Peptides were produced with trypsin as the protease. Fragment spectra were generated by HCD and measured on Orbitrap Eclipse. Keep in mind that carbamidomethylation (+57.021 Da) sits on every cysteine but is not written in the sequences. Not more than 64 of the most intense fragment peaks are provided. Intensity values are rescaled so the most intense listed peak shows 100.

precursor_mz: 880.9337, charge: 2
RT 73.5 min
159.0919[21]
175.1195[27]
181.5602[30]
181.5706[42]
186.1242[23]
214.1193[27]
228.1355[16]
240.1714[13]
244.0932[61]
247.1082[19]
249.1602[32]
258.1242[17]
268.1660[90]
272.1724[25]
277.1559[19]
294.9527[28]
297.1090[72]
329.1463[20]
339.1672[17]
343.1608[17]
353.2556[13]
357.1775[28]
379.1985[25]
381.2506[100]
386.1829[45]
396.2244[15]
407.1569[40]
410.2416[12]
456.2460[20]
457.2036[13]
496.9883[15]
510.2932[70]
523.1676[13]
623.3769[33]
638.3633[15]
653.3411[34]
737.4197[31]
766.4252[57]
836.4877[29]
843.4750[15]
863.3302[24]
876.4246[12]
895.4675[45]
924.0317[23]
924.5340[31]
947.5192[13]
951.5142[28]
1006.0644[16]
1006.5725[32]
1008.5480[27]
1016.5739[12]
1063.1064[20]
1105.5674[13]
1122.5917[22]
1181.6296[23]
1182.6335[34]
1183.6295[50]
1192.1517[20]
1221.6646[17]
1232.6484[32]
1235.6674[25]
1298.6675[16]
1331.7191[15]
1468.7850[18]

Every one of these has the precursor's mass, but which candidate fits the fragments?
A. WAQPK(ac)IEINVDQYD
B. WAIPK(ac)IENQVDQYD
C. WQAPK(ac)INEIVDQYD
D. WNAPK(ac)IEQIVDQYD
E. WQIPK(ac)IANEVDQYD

The answer is A. The b and y ions that match come to 9 for A, 5 for B, 6 for C, 3 for D and 3 for E.

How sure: very strong, 99%
Fragment assignments: 159.0919 is immonium W | 258.1242 is b2 | 297.1090 is y2 | 329.1463 is internal-NVD | 339.1672 is internal-EIN-H2O | 343.1608 is internal-VDQ | 357.1775 is internal-EIN | 381.2506 is internal-PK(ac)I | 386.1829 is b3 | 396.2244 is internal-QPK(ac) | 407.1569 is y3-H2O | 456.2460 is internal-EINV | 457.2036 is internal-NVDQ | 510.2932 is internal-PK(ac)IE | 523.1676 is y4-NH3 | 623.3769 is internal-PK(ac)IEI | 653.3411 is b5 | 737.4197 is internal-PK(ac)IEIN | 766.4252 is b6 | 895.4675 is b7 | 1008.5480 is b8 | 1105.5674 is b9-NH3 | 1122.5917 is b9 | 1221.6646 is b10